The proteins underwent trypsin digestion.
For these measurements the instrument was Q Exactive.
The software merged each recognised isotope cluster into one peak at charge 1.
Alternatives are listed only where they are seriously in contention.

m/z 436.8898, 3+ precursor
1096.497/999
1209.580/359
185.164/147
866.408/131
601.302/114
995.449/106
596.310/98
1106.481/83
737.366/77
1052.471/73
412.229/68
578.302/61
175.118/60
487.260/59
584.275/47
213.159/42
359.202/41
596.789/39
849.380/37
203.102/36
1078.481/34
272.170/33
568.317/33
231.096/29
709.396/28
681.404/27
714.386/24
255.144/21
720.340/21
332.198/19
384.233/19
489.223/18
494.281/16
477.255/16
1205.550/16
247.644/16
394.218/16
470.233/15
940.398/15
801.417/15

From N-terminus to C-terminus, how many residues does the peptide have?
Length: 10 residues.

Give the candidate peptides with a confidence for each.
1. VLTEENEYRR (confidence 0.99)

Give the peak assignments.
175.12 y1 +R, 494.28 y3 +YR, 247.64 y3^2, 737.37 y5 +NE, 866.41 y6 +E, 995.45 y7 +E, 1096.50 y8 +T, 1209.58 y9 +L, 213.16 b2 +VL, 477.26 y3-NH3, 720.34 y5-NH3, 849.38 y6-NH3, 489.22 y7-H2O^2, 1078.48 y8-H2O, 185.16 a2, 203.10 internal TE-CO, 231.10 internal TE

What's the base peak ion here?
The peak at m/z 1096.497 is assigned to y8, which represents the last 8 residues (TEENEYRR), charge 1+.

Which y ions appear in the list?
y1, y3, y5, y6, y7, y8 and y9.

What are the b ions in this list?
b2.

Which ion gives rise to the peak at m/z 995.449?
The ion at m/z 995.449 is y7, corresponding to the last 7 residues (EENEYRR), charge 1+.